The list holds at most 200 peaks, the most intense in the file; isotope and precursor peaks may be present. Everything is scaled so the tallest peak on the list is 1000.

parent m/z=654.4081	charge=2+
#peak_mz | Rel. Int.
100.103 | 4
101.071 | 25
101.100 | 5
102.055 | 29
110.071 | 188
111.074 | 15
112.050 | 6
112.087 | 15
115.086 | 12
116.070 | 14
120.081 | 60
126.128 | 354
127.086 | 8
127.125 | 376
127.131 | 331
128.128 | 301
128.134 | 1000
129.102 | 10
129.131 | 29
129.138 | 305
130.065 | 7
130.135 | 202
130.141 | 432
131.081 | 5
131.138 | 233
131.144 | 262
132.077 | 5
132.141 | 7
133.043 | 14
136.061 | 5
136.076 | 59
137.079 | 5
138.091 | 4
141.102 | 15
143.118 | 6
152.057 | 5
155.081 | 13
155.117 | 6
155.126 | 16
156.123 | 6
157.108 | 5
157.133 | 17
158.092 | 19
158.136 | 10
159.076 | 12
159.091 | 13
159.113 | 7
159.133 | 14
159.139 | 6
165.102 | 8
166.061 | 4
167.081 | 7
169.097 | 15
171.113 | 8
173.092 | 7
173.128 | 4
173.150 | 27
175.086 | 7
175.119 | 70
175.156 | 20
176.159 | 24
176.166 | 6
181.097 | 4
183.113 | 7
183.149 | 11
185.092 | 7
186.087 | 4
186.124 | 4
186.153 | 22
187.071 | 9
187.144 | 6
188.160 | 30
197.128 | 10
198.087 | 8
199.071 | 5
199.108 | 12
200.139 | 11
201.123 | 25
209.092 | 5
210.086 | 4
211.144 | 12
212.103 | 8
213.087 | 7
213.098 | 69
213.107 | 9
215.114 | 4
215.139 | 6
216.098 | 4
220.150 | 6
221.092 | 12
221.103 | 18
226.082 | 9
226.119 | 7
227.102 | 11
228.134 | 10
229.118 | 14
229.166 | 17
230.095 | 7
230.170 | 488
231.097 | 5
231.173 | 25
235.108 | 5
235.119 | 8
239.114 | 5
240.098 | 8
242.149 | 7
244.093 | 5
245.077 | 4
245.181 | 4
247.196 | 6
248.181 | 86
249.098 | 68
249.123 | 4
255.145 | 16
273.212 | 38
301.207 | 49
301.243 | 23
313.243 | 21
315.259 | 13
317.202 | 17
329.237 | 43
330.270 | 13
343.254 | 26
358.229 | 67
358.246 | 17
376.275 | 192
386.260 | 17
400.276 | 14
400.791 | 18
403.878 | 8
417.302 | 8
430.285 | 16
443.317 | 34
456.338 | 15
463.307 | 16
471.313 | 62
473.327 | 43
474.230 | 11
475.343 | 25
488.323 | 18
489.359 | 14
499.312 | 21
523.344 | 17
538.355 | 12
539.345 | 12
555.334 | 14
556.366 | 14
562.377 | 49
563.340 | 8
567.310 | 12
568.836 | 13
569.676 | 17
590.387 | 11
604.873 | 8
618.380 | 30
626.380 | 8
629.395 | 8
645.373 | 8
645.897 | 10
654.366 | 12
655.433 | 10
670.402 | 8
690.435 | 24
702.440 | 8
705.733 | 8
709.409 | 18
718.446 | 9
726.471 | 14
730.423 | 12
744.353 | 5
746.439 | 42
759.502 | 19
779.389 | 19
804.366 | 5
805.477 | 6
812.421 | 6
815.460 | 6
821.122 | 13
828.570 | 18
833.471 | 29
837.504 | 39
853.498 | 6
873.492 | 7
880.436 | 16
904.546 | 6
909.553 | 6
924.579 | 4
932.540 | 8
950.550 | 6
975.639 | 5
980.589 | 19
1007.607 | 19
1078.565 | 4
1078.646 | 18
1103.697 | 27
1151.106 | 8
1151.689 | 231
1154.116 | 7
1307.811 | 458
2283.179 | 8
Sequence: (+229.16)-AGIFQSVK(+229.16), very strong
PTMs: a TMT 6/10/11-plex tag on the N-terminus and a TMT 6/10/11-plex tag on K8 | Theoretical neutral mass: 1306.8015 Da | Precursor mass error: +0.1 ppm | Matched intensity: 69% | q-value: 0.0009 | Protein: Cytochrome c oxidase subunit 6C (COX6C, P09669) | Organism: Homo sapiens | Precursor neutral mass: 1306.802 Da | Stretches of unproven order: none
Assigned peaks: 128.134 is reporter, 230.170 is intact tag, 1307.811 is precursor, 130.141 is reporter, 127.125 is reporter, 126.128 is reporter, 127.131 is reporter, 129.138 is reporter, 128.128 is reporter, 131.144 is reporter, 131.138 is reporter, 130.135 is reporter, 376.275 is y1, 358.229 is b2, 471.313 is b3, 120.081 is Imm-F, 301.207 is b1, 562.377 is y3, 746.439 is b5, 837.504 is y5, 273.212 is a1, 443.317 is a3, 618.380 is b4, 833.471 is b6, 129.131 is reporter, 475.343 is y2, 101.071 is Imm-Q, 231.173 is intact tag iso1, 690.435 is y4, 1007.607 is y7, 590.387 is a4, 645.897 is precursor-NH3 2+, 718.446 is a5, 932.540 is b7, 132.141 is reporter iso1, 805.477 is a6, 815.460 is b6-H2O, 904.546 is a7

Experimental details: The sample analysed here came from Homo sapiens. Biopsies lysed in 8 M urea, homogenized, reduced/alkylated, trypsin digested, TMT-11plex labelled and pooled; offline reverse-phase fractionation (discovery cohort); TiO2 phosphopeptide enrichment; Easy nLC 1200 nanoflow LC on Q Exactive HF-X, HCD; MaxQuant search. Recorded for this sample: material: esophageal biopsy; multiplexed: Barrett's esophagus, paired adjacent normal and non-Barrett's control biopsies. Cleavage enzyme: trypsin. MS used: Q Exactive HF-X. Processing: isotope clusters collapsed and converted to charge 1; other peaks left as measured.